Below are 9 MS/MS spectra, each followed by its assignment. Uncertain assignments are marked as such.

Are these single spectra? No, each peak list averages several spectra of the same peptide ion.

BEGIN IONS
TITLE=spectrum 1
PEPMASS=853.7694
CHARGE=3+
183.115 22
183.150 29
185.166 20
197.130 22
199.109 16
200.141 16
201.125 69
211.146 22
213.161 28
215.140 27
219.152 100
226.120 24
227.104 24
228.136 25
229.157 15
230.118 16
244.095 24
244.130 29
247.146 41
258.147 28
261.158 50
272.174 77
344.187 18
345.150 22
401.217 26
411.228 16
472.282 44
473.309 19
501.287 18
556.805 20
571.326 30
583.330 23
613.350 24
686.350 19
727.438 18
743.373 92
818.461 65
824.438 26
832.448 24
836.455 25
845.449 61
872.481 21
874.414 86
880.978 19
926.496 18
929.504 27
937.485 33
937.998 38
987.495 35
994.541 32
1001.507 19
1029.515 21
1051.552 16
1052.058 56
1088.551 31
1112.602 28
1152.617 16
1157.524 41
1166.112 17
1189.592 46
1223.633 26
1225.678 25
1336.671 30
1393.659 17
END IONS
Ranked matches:
  IDDIDLNLEDFVQRVN[Deamidated]ADIVNK: 85%
  IDDIDLN[Deamidated]LEDFVQRVNADIVNK: 5%
Calculated monoisotopic mass: 2558.2864 Da
Organism: Escherichia coli
Order not fixed by the main ion series: D3-I4, E9-D18, I19-V20, N21-K22
Matched peaks (first sequence):
m/z 201.125: a2
m/z 1052.058: y18^2
m/z 261.158: y2
m/z 937.998: y16^2
m/z 994.541: y17^2
m/z 571.326: y5-NH3
m/z 244.130: y2-NH3
m/z 824.438: y14^2
m/z 1223.633: y21^2
m/z 880.978: y15^2
m/z 473.309: y4
m/z 1166.112: y20^2

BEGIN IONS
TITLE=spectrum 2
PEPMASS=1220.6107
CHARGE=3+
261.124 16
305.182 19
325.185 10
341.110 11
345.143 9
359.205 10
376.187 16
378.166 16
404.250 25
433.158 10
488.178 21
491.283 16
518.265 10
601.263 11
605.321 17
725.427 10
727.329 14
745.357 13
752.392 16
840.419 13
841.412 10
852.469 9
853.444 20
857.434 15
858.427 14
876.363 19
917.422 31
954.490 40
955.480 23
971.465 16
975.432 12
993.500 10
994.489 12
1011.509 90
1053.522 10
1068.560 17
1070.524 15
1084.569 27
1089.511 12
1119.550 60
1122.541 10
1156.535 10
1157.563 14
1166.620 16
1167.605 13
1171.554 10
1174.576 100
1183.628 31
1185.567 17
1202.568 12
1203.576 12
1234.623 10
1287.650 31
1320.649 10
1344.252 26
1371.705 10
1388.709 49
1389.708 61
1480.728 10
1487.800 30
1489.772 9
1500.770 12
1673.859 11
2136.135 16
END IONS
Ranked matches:
  ITTDN[Deamidated]AQINLVTQDVTSEDLVTLYGTTFNSSGLK: 70%
  ITTDNAQINLVTQ[Deamidated]DVTSEDLVTLYGTTFNSSGLK: 15%
Organism: Escherichia coli
Matched peaks (first sequence):
m/z 1174.576: y11
m/z 1011.509: y10
m/z 1389.708: y13 isotope
m/z 1388.709: y13
m/z 954.490: y9
m/z 1287.650: y12
m/z 1487.800: y14
m/z 404.250: y4
m/z 955.480: y9 isotope
m/z 853.444: y8
m/z 605.321: y6
m/z 1166.620: b11-H2O
m/z 491.283: y5
m/z 752.392: y7
m/z 1157.563: y11-NH3
m/z 727.329: b7-H2O
m/z 858.427: b8
m/z 840.419: b8-H2O
m/z 1167.605: b11-NH3
m/z 994.489: y10-NH3
m/z 841.412: b8-H2O isotope
m/z 433.158: internal TTDN[Deamidated]
m/z 993.500: y10-H2O
m/z 1371.705: y13-NH3
m/z 345.143: internal TQD

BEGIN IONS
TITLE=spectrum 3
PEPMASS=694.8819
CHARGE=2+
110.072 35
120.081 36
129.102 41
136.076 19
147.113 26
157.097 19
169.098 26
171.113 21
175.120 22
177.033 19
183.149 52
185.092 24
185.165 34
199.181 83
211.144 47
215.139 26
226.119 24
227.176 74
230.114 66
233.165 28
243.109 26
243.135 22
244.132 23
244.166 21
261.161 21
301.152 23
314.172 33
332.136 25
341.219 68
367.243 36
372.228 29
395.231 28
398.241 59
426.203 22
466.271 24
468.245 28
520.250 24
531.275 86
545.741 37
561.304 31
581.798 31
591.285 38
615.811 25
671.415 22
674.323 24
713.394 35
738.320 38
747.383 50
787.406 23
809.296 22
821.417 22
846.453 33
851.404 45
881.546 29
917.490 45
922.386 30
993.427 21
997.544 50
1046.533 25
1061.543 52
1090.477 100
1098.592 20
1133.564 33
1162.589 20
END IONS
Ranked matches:
  IITPIIM[Oxidation]AGGSGSR: 99%
Calculated monoisotopic mass: 1387.7493 Da
Order not fixed by the main ion series: P4-I5, G9-S13
Matched peaks:
m/z 531.275: y11^2
m/z 199.181: a2
m/z 227.176: b2
m/z 1061.543: y11
m/z 997.544: y11-CH4SO
m/z 851.404: y9
m/z 738.320: y8
m/z 591.285: y7
m/z 581.798: y12^2
m/z 674.323: y8-CH4SO
m/z 520.250: y6
m/z 787.406: y9-CH4SO
m/z 175.120: y1
m/z 426.203: y9^2
m/z 1098.592: y12-CH4SO
m/z 1162.589: y12

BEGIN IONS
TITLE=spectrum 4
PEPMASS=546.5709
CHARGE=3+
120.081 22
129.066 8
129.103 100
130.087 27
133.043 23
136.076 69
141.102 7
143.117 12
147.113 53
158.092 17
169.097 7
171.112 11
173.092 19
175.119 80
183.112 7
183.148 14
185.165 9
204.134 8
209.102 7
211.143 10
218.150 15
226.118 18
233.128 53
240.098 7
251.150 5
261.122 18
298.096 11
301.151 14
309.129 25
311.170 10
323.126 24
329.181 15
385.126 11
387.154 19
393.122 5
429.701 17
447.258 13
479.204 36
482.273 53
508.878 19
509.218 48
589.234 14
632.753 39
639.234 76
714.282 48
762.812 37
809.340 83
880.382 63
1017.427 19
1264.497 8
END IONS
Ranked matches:
  IPYSC[Carbamidomethyl]HAGIC[Carbamidomethyl]GSC[Carbamidomethyl]R: 99%
Calculated monoisotopic mass: 1636.6909 Da
Order not fixed by the main ion series: G8-I9, G11-C13
Matched peaks:
m/z 809.340: y7
m/z 175.119: y1
m/z 639.234: y5
m/z 136.076: imm. Y
m/z 880.382: y8
m/z 233.128: internal PY-CO
m/z 714.282: y12^2
m/z 509.218: y9^2
m/z 632.753: y11^2
m/z 762.812: y13^2
m/z 479.204: y4
m/z 133.043: imm. C(cam)
m/z 508.878: y13^3
m/z 1017.427: y9
m/z 261.122: internal PY
m/z 158.092: y1-NH3
m/z 589.234: y10^2
m/z 183.148: a2
m/z 143.117: internal GI-CO
m/z 171.112: internal GI
m/z 298.096: internal C[Carbamidomethyl]H
m/z 385.126: internal SC[Carbamidomethyl]H
m/z 211.143: b2
m/z 1264.497: y11
m/z 129.066: internal AG
m/z 209.102: internal HA

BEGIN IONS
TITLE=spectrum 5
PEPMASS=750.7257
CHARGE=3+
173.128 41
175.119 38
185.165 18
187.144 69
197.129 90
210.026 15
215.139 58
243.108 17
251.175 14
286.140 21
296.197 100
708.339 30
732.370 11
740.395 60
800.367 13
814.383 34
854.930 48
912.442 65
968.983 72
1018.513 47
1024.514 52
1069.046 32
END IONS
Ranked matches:
  ITVLDNDGNRKPISNGAFYR: 90%
Calculated monoisotopic mass: 2249.1553 Da
Organism: Escherichia coli
Order not fixed by the main ion series: N6-D7, G8-K11, P12-I13, S14-Y19
Matched peaks:
m/z 296.197: b3-H2O
m/z 197.129: b2-H2O
m/z 968.983: y17^2
m/z 187.144: a2
m/z 912.442: y16^2
m/z 740.395: y13^2
m/z 215.139: b2
m/z 1024.514: y9
m/z 854.930: y15^2
m/z 1018.513: y18^2
m/z 175.119: y1
m/z 814.383: y7
m/z 1069.046: y19^2
m/z 243.108: internal NGA

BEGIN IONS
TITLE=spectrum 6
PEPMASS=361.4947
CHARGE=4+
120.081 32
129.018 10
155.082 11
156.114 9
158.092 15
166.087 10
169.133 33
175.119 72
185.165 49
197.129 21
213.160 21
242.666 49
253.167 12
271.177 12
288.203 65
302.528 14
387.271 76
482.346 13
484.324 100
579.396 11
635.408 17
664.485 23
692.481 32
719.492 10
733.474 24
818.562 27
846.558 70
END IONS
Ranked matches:
  IVIRPLPGLPVIR: 99%
Calculated monoisotopic mass: 1441.9497 Da
Organism: Escherichia coli
Order not fixed by the main ion series: I1-V2, I3-R4, P7-G8
Matched peaks:
m/z 484.324: y4
m/z 387.271: y3
m/z 175.119: y1
m/z 846.558: b8
m/z 288.203: y2
m/z 242.666: y4^2
m/z 185.165: a2
m/z 169.133: internal PV-CO
m/z 692.481: b6
m/z 818.562: a8
m/z 664.485: a6
m/z 197.129: internal PV
m/z 213.160: b2
m/z 158.092: y1-NH3
m/z 482.346: b4
m/z 271.177: y2-NH3
m/z 579.396: b5
m/z 155.082: internal PG

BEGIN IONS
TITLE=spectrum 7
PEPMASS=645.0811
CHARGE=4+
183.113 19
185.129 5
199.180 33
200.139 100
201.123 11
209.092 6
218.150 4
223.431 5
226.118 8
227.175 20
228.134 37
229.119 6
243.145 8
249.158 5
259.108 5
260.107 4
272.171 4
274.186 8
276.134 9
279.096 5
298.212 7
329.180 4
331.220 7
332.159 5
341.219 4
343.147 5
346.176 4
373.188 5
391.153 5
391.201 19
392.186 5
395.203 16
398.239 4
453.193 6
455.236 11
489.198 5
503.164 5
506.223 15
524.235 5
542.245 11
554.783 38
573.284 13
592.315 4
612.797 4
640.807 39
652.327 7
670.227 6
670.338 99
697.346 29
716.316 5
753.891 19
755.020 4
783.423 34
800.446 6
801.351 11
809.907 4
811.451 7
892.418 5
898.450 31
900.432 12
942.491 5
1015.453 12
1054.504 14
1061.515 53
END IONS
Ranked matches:
  ILN[Deamidated]KPMNMQLLGDAQPHTGGERR: 45%
  ILNKPMN[Deamidated]MQLLGDAQPHTGGERR: 45%
Organism: Escherichia coli
Matched peaks (first sequence):
m/z 640.807: y12^2
m/z 554.783: y10^2
m/z 199.180: a2
m/z 697.346: y13^2
m/z 227.175: b2
m/z 753.891: y14^2
m/z 1054.504: y19^2
m/z 455.236: y8^2
m/z 331.220: y2
m/z 373.188: internal MQL
m/z 343.147: internal PMN

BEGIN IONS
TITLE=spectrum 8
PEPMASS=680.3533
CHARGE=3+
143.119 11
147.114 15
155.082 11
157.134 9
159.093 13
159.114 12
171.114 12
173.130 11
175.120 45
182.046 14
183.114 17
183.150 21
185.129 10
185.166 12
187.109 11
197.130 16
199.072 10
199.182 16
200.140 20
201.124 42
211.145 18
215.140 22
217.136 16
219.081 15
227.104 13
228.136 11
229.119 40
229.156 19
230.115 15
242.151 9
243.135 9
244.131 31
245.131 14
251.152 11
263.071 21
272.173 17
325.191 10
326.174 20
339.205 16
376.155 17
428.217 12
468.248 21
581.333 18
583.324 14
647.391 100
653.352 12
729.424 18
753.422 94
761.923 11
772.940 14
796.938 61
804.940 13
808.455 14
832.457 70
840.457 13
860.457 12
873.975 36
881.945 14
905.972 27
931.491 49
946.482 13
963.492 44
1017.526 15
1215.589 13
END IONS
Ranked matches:
  IDM[Oxidation]ASPFIVMRDPVLYR: 90%
Calculated monoisotopic mass: 2038.0380 Da
Organism: Escherichia coli
Order not fixed by the main ion series: P6-D12, P13-Y16
Matched peaks:
m/z 647.391: y5
m/z 753.422: y12^2
m/z 832.457: y14^2
m/z 796.938: y13^2
m/z 931.491: y16-CH4SO^2
m/z 175.120: y1
m/z 963.492: y16^2
m/z 201.124: a2
m/z 229.119: b2
m/z 873.975: y15-CH4SO^2
m/z 905.972: y15^2
m/z 376.155: b3

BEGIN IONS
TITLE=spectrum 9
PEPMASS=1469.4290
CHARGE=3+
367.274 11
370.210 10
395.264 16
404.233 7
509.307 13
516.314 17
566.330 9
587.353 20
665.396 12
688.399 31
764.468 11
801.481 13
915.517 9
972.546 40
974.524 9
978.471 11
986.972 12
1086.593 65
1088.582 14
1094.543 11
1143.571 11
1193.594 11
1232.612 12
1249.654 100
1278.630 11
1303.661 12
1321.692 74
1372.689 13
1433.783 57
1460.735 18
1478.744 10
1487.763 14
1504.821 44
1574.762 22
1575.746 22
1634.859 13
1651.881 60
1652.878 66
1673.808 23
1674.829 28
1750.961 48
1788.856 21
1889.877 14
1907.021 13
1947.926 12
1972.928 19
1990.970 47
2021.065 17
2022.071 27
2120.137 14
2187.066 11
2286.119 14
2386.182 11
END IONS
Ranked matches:
  ISQATGSTEIDRLSDVDTTPVVVN[Deamidated]GVVFALAYNGNLTALDLR: 99%
Calculated monoisotopic mass: 4405.2653 Da
Organism: Escherichia coli
Order not fixed by the main ion series: I1-L13, S14-D15, P20-V21, G25-V26, L30-A31, L39-R42
Matched peaks:
m/z 1249.654: y11
m/z 1652.878: y15 isotope
m/z 1086.593: y10
m/z 1651.881: y15
m/z 1433.783: y13
m/z 1750.961: y16
m/z 1990.970: b19
m/z 1504.821: y14
m/z 972.546: y9
m/z 688.399: y6
m/z 1674.829: b16 isotope
m/z 2022.071: y19
m/z 1673.808: b16
m/z 1574.762: b15
m/z 1575.746: b15 isotope
m/z 1788.856: b17
m/z 587.353: y5
m/z 1972.928: b19-H2O
m/z 516.314: y4
m/z 395.264: internal PVVV
m/z 2286.119: b22
m/z 1889.877: b18
m/z 1487.763: y14-NH3
m/z 1634.859: y15-NH3
m/z 801.481: y7
m/z 1907.021: y18
m/z 1372.689: b13
m/z 1232.612: y11-NH3
m/z 986.972: b19-H2O^2
m/z 1303.661: y12-NH3
m/z 1143.571: b22^2
m/z 2187.066: b21
m/z 1478.744: b29-NH3^2
m/z 915.517: y8

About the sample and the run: Taxon: Escherichia coli. Fragmentation: HCD.